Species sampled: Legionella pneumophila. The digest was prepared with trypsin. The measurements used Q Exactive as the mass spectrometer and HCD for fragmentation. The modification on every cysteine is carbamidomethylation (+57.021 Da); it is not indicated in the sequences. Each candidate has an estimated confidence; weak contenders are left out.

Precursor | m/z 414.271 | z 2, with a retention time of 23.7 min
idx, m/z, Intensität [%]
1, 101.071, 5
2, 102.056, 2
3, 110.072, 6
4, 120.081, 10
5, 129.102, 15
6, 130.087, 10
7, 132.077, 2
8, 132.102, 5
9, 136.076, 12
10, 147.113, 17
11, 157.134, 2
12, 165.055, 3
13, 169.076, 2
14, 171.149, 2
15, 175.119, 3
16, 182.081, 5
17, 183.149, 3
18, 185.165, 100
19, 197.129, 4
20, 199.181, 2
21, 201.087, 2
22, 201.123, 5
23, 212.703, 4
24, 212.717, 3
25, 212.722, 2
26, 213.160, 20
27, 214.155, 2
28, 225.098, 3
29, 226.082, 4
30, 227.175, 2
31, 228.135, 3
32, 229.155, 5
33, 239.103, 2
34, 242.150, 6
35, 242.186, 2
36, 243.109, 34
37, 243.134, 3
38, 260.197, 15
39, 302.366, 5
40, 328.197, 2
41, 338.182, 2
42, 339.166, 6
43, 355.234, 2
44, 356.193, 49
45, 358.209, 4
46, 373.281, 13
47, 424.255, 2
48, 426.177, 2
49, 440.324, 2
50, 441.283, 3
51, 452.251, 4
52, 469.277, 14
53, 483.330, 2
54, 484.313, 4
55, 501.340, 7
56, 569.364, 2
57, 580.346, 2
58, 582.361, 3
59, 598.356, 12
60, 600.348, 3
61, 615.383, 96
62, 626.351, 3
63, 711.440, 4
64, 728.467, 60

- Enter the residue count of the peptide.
  Length: 7 residues.

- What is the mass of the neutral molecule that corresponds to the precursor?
  It is 826.527 Da, since (m/z − 1.00728) × 2 gives that value.

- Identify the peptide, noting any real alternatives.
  {"VLNQLLK": "99%"}

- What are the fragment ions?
  imm Q at 101.071 | y1-18 at 129.102 | y1-17 at 130.087 | y1 at 147.113 | a2 at 185.165 | int. LL-28 at 199.181 | b2 at 213.160 | int. QL-28 at 214.155 | int. LL at 227.175 | int. LN at 228.135 | int. QL at 242.150 | y2-18 at 242.186 | int. NQ at 243.109 | y2 at 260.197 | int. QLL at 355.234 | int. LNQ at 356.193 | y3 at 373.281 | int. LNQL at 469.277 | y4-18 at 483.330 | y4-17 at 484.313 | y4 at 501.340 | y5-17 at 598.356 | y5 at 615.383 | y6-17 at 711.440 | y6 at 728.467

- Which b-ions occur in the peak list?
  b2.

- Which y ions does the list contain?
  y1, y2, y3, y4, y5 and y6.

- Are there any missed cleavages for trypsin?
  It has none.